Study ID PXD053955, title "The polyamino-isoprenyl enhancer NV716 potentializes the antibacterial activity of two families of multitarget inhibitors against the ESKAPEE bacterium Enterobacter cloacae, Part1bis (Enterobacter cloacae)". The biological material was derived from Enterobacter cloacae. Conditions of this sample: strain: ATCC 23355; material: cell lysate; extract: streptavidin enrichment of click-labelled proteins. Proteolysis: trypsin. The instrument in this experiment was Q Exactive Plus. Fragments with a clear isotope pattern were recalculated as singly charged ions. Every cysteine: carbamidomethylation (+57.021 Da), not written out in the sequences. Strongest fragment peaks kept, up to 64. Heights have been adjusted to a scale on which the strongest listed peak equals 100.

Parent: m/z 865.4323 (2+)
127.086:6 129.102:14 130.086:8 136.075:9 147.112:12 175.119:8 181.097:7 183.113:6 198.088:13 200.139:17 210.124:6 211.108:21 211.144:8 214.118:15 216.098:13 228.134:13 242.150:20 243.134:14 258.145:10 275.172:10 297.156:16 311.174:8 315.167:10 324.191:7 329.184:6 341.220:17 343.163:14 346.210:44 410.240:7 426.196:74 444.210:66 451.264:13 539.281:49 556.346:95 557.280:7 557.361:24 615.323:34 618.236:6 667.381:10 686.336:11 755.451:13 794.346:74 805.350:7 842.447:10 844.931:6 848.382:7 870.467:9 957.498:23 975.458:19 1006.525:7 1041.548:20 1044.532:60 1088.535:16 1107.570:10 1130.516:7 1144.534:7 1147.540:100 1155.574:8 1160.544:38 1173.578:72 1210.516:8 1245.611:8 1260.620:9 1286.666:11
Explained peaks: y1 +K 147.11; y2 +Q 275.17; y3 +A 346.21; y5 +PI 556.35; y7 +AQ 755.45; y8 +D 870.47; y9 +S 957.50; y10 +S 1044.53; y11 +E 1173.58; y12 +L 1286.67; b3 +[Acetyl]-SVN 343.16; b4 +T 444.21; b6 +LE 686.34; y1-H2O 129.10; y1-NH3 130.09; y2-NH3 258.15; y3-NH3 329.18; y6-NH3 667.38; y11-H2O 1155.57; b2-H2O 211.11; b4-H2O 426.20; b5-H2O 539.28; a3 315.17; internal NT-H2O 198.09; internal PI 211.14; internal VN 214.12; internal NT 216.10; internal LE 243.13; internal AQP 297.16; internal AQPI 410.24
Putative peptide: [Acetyl]-SVNTLESSDAQPIAQK
ID confidence: 99%
Elemental formula: C72H120N20O29 | Mass error: -1.7 ppm | Intensity explained: 57% | Cleavages seen: 11 of 15 | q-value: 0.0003